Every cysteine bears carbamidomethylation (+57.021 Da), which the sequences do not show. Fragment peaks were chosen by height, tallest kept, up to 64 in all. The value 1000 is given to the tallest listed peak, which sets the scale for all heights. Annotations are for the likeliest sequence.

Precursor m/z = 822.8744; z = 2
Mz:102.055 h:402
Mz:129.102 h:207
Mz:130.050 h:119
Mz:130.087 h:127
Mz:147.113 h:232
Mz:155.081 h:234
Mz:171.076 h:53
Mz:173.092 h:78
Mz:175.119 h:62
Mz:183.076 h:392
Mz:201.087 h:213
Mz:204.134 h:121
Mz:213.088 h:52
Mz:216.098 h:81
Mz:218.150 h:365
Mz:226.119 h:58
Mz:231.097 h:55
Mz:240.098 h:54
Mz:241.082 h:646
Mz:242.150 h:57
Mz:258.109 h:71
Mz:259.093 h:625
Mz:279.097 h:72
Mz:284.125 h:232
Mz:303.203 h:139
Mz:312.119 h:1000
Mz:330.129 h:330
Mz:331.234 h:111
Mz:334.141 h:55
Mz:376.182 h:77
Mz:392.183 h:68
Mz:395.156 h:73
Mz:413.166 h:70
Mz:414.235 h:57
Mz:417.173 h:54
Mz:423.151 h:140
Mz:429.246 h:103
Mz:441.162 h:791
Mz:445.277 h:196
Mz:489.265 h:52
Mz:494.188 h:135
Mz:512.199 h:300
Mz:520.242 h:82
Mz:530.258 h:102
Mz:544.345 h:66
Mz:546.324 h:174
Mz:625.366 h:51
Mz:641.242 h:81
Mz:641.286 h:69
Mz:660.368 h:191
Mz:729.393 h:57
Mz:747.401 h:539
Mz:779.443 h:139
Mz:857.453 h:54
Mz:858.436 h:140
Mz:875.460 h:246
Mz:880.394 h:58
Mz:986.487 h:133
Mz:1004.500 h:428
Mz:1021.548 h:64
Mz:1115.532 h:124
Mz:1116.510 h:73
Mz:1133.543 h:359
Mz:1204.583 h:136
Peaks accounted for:
* 147.113 = y1 +K
* 218.150 = y2 +A
* 331.234 = y3 +L
* 445.277 = y4 +N
* 546.324 = y5 +T
* 660.368 = y6 +N
* 747.401 = y7 +S
* 875.460 = y8 +Q
* 1004.500 = y9 +E
* 1133.543 = y10 +E
* 1204.583 = y11 +A
* 183.076 = b2 +[-17.0265]-QA
* 312.119 = b3 +E
* 441.162 = b4 +E
* 512.199 = b5 +A
* 641.242 = b6 +E
* 129.102 = y1-H2O
* 130.087 = y1-NH3
* 729.393 = y7-H2O
* 857.453 = y8-H2O
* 858.436 = y8-NH3
* 986.487 = y9-H2O
* 1115.532 = y10-H2O
* 1116.510 = y10-NH3
* 423.151 = b4-H2O
* 494.188 = b5-H2O
* 155.081 = a2
* 284.125 = a3
* 413.166 = a4
* 173.092 = int AE-CO
* 201.087 = int AE
* 216.098 = int QS
* 231.097 = int EE-CO
* 240.098 = int EQ-H2O
* 241.082 = int EE-H2O
* 258.109 = int EQ
* 259.093 = int EE
* 330.129 = int AEE
* 417.173 = int SNTN
* 102.055 = imm E
Proposed peptide: [-17.0265]-QAEEAEEQSNTNLAK
Conf.: 99%
Monoisotopic mass: 1643.7275 Da
Matched intensity: 84%
Protein: Myosin-2 (MYH2, Q9UKX2)
Protein positions: 1887-1901
Species: Homo sapiens

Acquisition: The material is from Homo sapiens. Recorded for this sample: clinical group: histologically normal; time: adult; material: esophagus; extract: basic reversed-phase peptide fractionation; method: basic reversed-phase fractionation, LTQ Orbitrap Velos; fraction: 20. Proteolytic enzyme: trypsin. Peptides were fragmented with HCD.